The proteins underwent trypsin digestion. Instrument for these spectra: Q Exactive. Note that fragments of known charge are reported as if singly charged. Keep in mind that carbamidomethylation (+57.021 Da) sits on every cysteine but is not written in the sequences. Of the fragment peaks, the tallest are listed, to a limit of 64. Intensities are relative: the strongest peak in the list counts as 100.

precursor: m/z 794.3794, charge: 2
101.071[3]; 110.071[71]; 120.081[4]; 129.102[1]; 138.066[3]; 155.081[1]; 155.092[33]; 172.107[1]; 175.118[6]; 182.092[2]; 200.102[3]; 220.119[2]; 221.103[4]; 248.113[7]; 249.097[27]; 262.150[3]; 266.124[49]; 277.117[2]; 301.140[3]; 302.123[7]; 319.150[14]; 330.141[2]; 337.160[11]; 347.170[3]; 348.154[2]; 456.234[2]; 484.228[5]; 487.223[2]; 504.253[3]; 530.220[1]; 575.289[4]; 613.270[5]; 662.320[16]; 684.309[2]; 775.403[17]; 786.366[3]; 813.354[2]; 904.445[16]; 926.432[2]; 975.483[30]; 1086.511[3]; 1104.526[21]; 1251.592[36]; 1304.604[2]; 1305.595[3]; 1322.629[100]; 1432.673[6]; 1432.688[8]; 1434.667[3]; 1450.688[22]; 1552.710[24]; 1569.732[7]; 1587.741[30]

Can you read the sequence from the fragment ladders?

The neutral mass of the precursor (m/z 794.3794, 2+) is 1586.744 Da.

The y series is read from the C-terminus and starts from water plus a proton (19.018):
y1 175.118: +156.100 = R
y2 262.150: +87.032 = S
y4 504.253: +242.103 = possibly N + Q (order not shown)
y5 575.289: +71.036 = A
y6 662.320: +87.031 = S
y7 775.403: +113.083 = L/I
y8 904.445: +129.042 = E
y9 975.483: +71.038 = A
y10 1104.526: +129.043 = E
y11 1251.592: +147.066 = F
y12 1322.629: +71.037 = A
y13 1450.688: +128.059 = Q
The whole peptide (MH+) lies 137.06 above the last y ion, matching H

b series read N-terminus first; origin at a proton (1.007):
b2 266.124: +265.117 = possibly H + Q (order not shown)
b3 337.160: +71.036 = A
b4 484.228: +147.068 = F
b5 613.270: +129.042 = E
b6 684.309: +71.039 = A
b7 813.354: +129.045 = E
b8 926.432: +113.078 = L/I

Sequence with mass gaps: HQAFEAELSA{242.103}SR. L = Leu or Ile.

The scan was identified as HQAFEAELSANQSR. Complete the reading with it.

NQ weighs 242.102, for the gap of 242.103.
The whole peptide comes to 1586.744 Da, against 1586.744 measured.

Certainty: 99%
Interpreted peaks: {"101.071": "immonium Q", "110.071": "immonium H", "120.081": "immonium F", "172.107": "internal-QA-CO", "175.118": "y1", "200.102": "internal-QA", "248.113": "b2-H2O", "249.097": "b2-NH3", "262.150": "y2", "266.124": "b2", "277.117": "internal-FE", "319.150": "b3-H2O", "330.141": "internal-NQS", "337.160": "b3", "347.170": "internal-QAF", "348.154": "internal-AFE", "456.234": "a4", "484.228": "b4", "487.223": "y4-NH3", "504.253": "y4", "575.289": "y5", "613.270": "b5", "662.320": "y6", "684.309": "b6", "775.403": "y7", "813.354": "b7", "904.445": "y8", "926.432": "b8", "975.483": "y9", "1086.511": "y10-H2O", "1104.526": "y10", "1251.592": "y11", "1305.595": "y12-NH3", "1322.629": "y12", "1432.688": "y13-H2O", "1450.688": "y13", "1587.741": "p"}